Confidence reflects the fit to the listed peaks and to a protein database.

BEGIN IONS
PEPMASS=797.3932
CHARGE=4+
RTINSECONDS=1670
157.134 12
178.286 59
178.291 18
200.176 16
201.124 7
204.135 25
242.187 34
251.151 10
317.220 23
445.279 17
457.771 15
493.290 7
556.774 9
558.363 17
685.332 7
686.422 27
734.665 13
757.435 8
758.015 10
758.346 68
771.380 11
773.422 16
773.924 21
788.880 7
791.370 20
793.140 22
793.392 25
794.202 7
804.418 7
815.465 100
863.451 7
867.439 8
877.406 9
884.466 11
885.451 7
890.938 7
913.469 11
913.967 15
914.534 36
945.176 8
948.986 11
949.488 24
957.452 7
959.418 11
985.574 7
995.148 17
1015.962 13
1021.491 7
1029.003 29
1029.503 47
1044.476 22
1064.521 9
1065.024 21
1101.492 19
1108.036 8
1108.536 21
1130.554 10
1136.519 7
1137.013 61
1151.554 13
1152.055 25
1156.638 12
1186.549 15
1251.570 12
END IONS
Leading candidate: IHGVN(+0.98)YSISSAC(+57.02)ATSAHC(+57.02)IGNAVEQIQLGK (prob. 0.90)
Modifications: deamidation on N5, carbamidomethylation on C12 and carbamidomethylation on C18; Formula: C134H216N40O46S2; Error: +6.4 ppm; Intensity explained: 71%; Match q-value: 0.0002; Precursor neutral mass: 3185.544 Da; Residues the ladder does not order: I1-H2, G3-Y6, S7-I8, T14-C18, G29-K30
Matched peaks: [(204.135, "y2"), (317.220, "y3"), (445.279, "y4"), (558.363, "y5"), (686.422, "y6"), (815.465, "y7"), (914.534, "y8"), (457.771, "y8(2+)"), (985.574, "y9"), (493.290, "y9(2+)"), (1156.638, "y11"), (913.469, "y17(2+)"), (948.986, "y18(2+)"), (1029.003, "y19(2+)"), (1064.521, "y20(2+)"), (1108.036, "y21(2+)"), (1151.554, "y22(2+)"), (251.151, "b2"), (685.332, "b6"), (885.451, "b8"), (1130.554, "b11"), (959.418, "b18(2+)"), (1015.962, "b19(2+)"), (1044.476, "b20(2+)"), (1101.492, "b21(2+)"), (734.665, "b21(3+)"), (1137.013, "b22(2+)"), (758.346, "b22(3+)"), (1186.549, "b23(2+)"), (791.370, "b23(3+)"), (957.452, "b27(3+)"), (995.148, "b28(3+)"), (867.439, "b8-H2O"), (556.774, "b11-H2O(2+)"), (793.140, "precursor-NH3(4+)"), (201.124, "internal SI"), (793.392, "precursor-NH3(4+) isotope"), (913.967, "y17(2+) isotope"), (1029.503, "y19(2+) isotope"), (1065.024, "y20(2+) isotope"), (1152.055, "y22(2+) isotope")]

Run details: Sample from Escherichia coli. Proteins were proteolysed with trypsin. The instrument in this experiment was Orbitrap Fusion Lumos; ions were fragmented by HCD.